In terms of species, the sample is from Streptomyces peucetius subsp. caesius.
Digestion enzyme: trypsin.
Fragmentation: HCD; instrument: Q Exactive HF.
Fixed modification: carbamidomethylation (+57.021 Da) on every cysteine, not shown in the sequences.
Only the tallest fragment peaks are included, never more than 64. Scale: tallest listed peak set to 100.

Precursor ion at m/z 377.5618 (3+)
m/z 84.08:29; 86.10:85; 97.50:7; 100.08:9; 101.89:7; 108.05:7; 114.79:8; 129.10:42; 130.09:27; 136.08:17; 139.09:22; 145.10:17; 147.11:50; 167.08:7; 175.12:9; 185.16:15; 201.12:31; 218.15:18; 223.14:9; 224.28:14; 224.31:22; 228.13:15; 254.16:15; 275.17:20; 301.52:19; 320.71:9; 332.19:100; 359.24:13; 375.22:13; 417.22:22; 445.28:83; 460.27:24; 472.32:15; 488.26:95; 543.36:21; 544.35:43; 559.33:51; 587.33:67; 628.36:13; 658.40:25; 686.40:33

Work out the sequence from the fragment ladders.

The uncharged mass of the precursor at m/z 377.5618 (3+) is 1129.664 Da.

Series: y; read from: C-terminus; start: water plus a proton (19.018):
y1 147.11: +128.09 = K
y2 218.15: +71.04 = A
y3 275.17: +57.02 = G
y4 332.19: +57.02 = G
y5 445.28: +113.09 = L/I
y6 544.35: +99.07 = V
The gap from the last y ion to the whole peptide (MH+) is 586.32, which corresponds to an unread stretch

Reading from the N-terminal end, the b series starts at a proton (1.007):
b2 254.16: +253.15 = tentatively P + R, order unknown
b3 417.22: +163.06 = Y
b4 488.26: +71.04 = A
b5 587.33: +99.07 = V
b6 686.40: +99.07 = V

So far the sequence reads [253.15 Da]YAVVLGGAK, with masses in place of the unread parts. Leu and Ile weigh the same, so both are written L.

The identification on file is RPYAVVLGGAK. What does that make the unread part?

RP weighs 253.154, for the gap of 253.15.
Peptide mass: 1129.661 Da (calculated).

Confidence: very high, 99%
Peak assignments:
m/z 84.08: imm K-NH3
m/z 86.10: imm L/I
m/z 129.10: y1-H2O+
m/z 130.09: y1-NH3+
m/z 136.08: imm Y
m/z 147.11: y1+
m/z 201.12: y2-NH3+
m/z 218.15: y2+
m/z 223.14: y5++
m/z 228.13: internal LGG
m/z 254.16: b2+
m/z 275.17: y3+
m/z 332.19: y4+
m/z 417.22: b3+
m/z 445.28: y5+
m/z 460.27: a4+
m/z 488.26: b4+
m/z 544.35: y6+
m/z 559.33: a5+
m/z 587.33: b5+
m/z 658.40: a6+
m/z 686.40: b6+